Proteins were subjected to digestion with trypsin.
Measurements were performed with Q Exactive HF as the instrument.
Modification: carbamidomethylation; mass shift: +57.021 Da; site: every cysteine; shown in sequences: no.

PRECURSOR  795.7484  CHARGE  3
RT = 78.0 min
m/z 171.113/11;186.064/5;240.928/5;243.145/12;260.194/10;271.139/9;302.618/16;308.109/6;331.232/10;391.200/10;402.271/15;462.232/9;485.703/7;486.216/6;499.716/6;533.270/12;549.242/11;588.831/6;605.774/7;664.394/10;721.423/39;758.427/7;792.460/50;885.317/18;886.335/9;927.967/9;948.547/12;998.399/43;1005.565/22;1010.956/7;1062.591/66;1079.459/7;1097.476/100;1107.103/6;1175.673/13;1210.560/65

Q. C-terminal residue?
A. K = lysine.

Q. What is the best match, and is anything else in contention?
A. ASESEEHDLVIIGGGVAGYVAAIK
Match probability: 99%
Other possibilities: n/a

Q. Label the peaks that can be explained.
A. internal IG (171.113), y2 (260.194), internal GGGV (271.139), y3 (331.232), y4 (402.271), b9++ (499.716), b10++ (549.242), b11++ (605.774), y6 (664.394), y7 (721.423), y8 (792.460), b8 (885.317), y10 (948.547), b9 (998.399), y11 (1005.565), y12 (1062.591), b10-H2O (1079.459), b10 (1097.476), y13 (1175.673), b11 (1210.560)

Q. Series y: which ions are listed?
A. y2, y3, y4, y6, y7, y8, y10, y11, y12 and y13.

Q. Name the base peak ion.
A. The signal at m/z 1097.476 is annotated b10: the first 10 residues (ASESEEHDLV), charge 1+.

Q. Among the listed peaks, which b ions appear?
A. b8, b9, b10 and b11.

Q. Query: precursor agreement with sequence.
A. Theoretical m/z 795.7481; mass error +0.4 ppm.